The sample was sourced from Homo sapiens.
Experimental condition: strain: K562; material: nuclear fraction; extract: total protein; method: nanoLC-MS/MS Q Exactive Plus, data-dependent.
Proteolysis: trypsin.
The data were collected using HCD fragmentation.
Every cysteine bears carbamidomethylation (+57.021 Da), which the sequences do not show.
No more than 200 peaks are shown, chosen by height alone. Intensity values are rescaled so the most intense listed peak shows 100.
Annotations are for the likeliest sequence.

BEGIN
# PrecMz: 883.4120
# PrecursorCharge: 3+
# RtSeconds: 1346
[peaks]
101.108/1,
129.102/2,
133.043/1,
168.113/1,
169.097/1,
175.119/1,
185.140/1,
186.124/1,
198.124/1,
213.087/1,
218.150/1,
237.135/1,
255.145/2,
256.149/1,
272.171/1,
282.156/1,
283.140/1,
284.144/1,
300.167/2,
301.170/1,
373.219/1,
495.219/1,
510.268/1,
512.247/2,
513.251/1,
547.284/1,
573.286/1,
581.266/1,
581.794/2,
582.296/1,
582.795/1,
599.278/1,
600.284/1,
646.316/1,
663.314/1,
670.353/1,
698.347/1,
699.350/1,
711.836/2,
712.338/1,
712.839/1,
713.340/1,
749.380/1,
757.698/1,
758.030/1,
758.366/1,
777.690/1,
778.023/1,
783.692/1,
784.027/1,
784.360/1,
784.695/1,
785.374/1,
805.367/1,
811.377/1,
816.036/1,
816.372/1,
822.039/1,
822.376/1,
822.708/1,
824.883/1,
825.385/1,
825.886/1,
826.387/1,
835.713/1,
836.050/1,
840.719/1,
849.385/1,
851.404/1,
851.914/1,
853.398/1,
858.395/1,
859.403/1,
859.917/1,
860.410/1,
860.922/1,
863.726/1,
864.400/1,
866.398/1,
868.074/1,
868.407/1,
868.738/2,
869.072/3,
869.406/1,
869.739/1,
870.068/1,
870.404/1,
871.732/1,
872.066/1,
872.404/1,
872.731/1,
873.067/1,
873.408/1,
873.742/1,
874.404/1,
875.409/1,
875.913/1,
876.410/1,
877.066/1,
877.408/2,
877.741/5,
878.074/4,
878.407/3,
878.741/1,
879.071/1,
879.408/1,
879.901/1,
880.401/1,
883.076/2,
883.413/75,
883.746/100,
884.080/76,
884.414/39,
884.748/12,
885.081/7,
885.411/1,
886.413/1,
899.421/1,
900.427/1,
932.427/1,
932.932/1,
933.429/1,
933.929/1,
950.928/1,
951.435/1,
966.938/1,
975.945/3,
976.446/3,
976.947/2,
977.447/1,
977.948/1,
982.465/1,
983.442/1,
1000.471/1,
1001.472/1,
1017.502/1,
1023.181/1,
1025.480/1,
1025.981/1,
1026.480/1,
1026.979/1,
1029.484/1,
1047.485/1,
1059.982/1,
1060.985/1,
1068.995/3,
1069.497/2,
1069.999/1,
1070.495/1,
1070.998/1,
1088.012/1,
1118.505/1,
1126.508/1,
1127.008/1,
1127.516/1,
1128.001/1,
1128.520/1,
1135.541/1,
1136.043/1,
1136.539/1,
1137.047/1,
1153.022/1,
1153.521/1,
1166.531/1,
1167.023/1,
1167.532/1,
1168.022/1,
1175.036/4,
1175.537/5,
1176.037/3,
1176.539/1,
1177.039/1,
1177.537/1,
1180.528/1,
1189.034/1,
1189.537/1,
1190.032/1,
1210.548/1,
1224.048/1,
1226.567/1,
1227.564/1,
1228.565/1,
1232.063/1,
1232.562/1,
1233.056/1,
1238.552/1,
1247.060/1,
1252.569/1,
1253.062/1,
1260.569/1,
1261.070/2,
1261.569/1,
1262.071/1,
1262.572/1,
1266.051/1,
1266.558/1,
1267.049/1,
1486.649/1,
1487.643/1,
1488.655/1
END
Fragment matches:
m/z 175.119: y1
m/z 272.171: y2
m/z 373.219: y3
m/z 547.284: y5
m/z 749.380: y7
m/z 581.794: y10²⁺
m/z 646.316: y11²⁺
m/z 711.836: y12²⁺
m/z 824.883: y14²⁺
m/z 875.409: y15²⁺
m/z 932.427: y16²⁺
m/z 975.945: y17²⁺
m/z 1025.480: y18²⁺
m/z 1068.995: y19²⁺
m/z 1126.508: y20²⁺
m/z 1175.036: y21²⁺
m/z 783.692: y21³⁺
m/z 1232.063: y22²⁺
m/z 1260.569: y23²⁺
m/z 840.719: y23³⁺
m/z 186.124: b2
m/z 300.167: b3
m/z 512.247: b5
m/z 599.278: b6
m/z 698.347: b7
m/z 785.374: b8
m/z 899.421: b9
m/z 1000.471: b10
m/z 1226.567: b12
m/z 1486.649: b14
m/z 1189.034: b22²⁺
m/z 255.145: y2-NH3
m/z 1017.502: y9-NH3
m/z 573.286: y10-NH3²⁺
m/z 816.372: y14-NH3²⁺
m/z 866.398: y15-H2O²⁺
m/z 966.938: y17-H2O²⁺
m/z 1059.982: y19-H2O²⁺
m/z 1166.531: y21-NH3²⁺
m/z 168.113: b2-H2O
m/z 169.097: b2-NH3
m/z 282.156: b3-H2O
m/z 283.140: b3-NH3
m/z 495.219: b5-NH3
m/z 581.266: b6-H2O
m/z 982.465: b10-H2O
m/z 983.442: b10-NH3
m/z 1180.528: b22-NH3²⁺
m/z 101.108: a1
m/z 670.353: a7
m/z 877.408: prec-H2O³⁺
m/z 877.741: prec-NH3³⁺
m/z 883.413: prec³⁺
m/z 213.087: int PD
m/z 256.149: y2-NH3 M+1
m/z 284.144: b3-NH3 M+1
m/z 301.170: b3 M+1
m/z 513.251: b5 M+1
m/z 582.296: y10²⁺ M+1
m/z 582.795: y10²⁺ M+2
m/z 600.284: b6 M+1
m/z 699.350: b7 M+1
m/z 712.338: y12²⁺ M+1
m/z 712.839: y12²⁺ M+2
m/z 713.340: y12²⁺ M+3
m/z 784.027: y21³⁺ M+1
m/z 784.360: y21³⁺ M+2
m/z 784.695: y21³⁺ M+3
m/z 825.385: y14²⁺ M+1
m/z 825.886: y14²⁺ M+2
m/z 826.387: y14²⁺ M+3
m/z 875.913: y15²⁺ M+1
m/z 876.410: y15²⁺ M+2
m/z 878.074: prec-NH3³⁺ M+1
m/z 878.407: prec-NH3³⁺ M+2
m/z 878.741: prec-NH3³⁺ M+3
m/z 883.746: prec³⁺ M+1
m/z 884.080: prec³⁺ M+2
m/z 884.414: prec³⁺ M+3
m/z 900.427: b9 M+1
m/z 932.932: y16²⁺ M+1
m/z 933.429: y16²⁺ M+2
m/z 933.929: y16²⁺ M+3
m/z 976.446: y17²⁺ M+1
m/z 976.947: y17²⁺ M+2
m/z 977.447: y17²⁺ M+3
m/z 1001.472: b10 M+1
m/z 1025.981: y18²⁺ M+1
m/z 1026.480: y18²⁺ M+2
m/z 1026.979: y18²⁺ M+3
m/z 1069.497: y19²⁺ M+1
m/z 1069.999: y19²⁺ M+2
m/z 1070.495: y19²⁺ M+3
m/z 1127.008: y20²⁺ M+1
m/z 1127.516: y20²⁺ M+2
m/z 1167.023: y21-NH3²⁺ M+1
m/z 1167.532: y21-NH3²⁺ M+2
m/z 1175.537: y21²⁺ M+1
m/z 1176.037: y21²⁺ M+2
m/z 1176.539: y21²⁺ M+3
m/z 1189.537: b22²⁺ M+1
m/z 1190.032: b22²⁺ M+2
m/z 1227.564: b12 M+1
m/z 1228.565: b12 M+2
m/z 1232.562: y22²⁺ M+1
m/z 1233.056: y22²⁺ M+2
m/z 1261.070: y23²⁺ M+1
m/z 1261.569: y23²⁺ M+2
m/z 1262.071: y23²⁺ M+3
m/z 1487.643: b14 M+1
m/z 1488.655: b14 M+2
Proposed sequence: KGNPDSVSNTPEMEQRETTSSTPR
How sure: firm, 99%
PTMs: none
Molecular formula: C105H174N34O44S
Precursor mass error: -0.1 ppm
Matched intensity: 89%
Cleavages seen: 18 of 23
Species: Homo sapiens